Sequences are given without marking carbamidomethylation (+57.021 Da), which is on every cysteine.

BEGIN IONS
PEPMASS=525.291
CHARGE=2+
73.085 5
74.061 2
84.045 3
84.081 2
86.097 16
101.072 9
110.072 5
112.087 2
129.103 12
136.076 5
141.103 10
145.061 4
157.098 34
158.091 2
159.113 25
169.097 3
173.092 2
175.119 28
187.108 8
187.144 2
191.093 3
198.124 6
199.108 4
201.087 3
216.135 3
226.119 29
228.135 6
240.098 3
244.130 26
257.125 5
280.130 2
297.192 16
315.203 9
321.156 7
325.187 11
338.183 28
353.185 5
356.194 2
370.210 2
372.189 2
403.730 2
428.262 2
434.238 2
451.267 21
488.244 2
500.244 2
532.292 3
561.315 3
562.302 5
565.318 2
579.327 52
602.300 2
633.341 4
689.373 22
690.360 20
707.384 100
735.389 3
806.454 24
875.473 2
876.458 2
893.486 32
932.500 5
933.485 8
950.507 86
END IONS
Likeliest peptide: VGSVQQIYR
Estimated confidence: 99%
Also possible: nothing close
Modifications: none
Molecular formula: C46H76N14O14
Matched intensity: 84%
Cleavages seen: 8 of 8
Protein: PRC-barrel domain protein (SRIMR7_11620, A0ABY3YY85)
Location: 25-33
Species: Streptomyces rimosus
Measured neutral mass: 1048.567 Da
Order not shown by the fragments: none
Peak identities: 707.384 (y5) | 950.507 (y8) | 579.327 (y4) | 157.098 (b2) | 893.486 (y7) | 226.119 (b3-H2O) | 175.119 (y1) | 338.183 (y2) | 244.130 (b3) | 159.113 (int. SV-CO) | 806.454 (y6) | 451.267 (y3) | 690.360 (y5-NH3) | 86.097 (Imm-L/I) | 129.103 (a2) | 325.187 (b4-H2O) | 101.072 (Imm-Q) | 933.485 (y8-NH3) | 187.108 (int. SV) | 321.156 (y2-NH3) | 228.135 (int. VQ) | 257.125 (int. QQ) | 562.302 (y4-NH3) | 136.076 (Imm-Y) | 932.500 (y8-H2O) | 145.061 (int. GS) | 561.315 (y4-H2O) | 216.135 (a3) | 84.045 (Imm-Q-NH3) | 169.097 (int. SV-H2O) | 403.730 (y6²⁺) | 434.238 (y3-NH3) | 370.210 (int. QQI) | 112.087 (Imm-R-NH3) | 158.091 (y1-NH3) | 372.189 (int. GSVQ) | 876.458 (y7-NH3) | 356.194 (int. VQQ)

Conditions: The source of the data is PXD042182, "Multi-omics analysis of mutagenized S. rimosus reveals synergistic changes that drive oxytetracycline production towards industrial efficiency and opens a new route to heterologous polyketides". This one is from Streptomyces rimosus subsp. rimosus. The proteins were cleaved with trypsin. For these measurements the instrument was Q Exactive HF. Note that fragments of known charge are reported as if singly charged.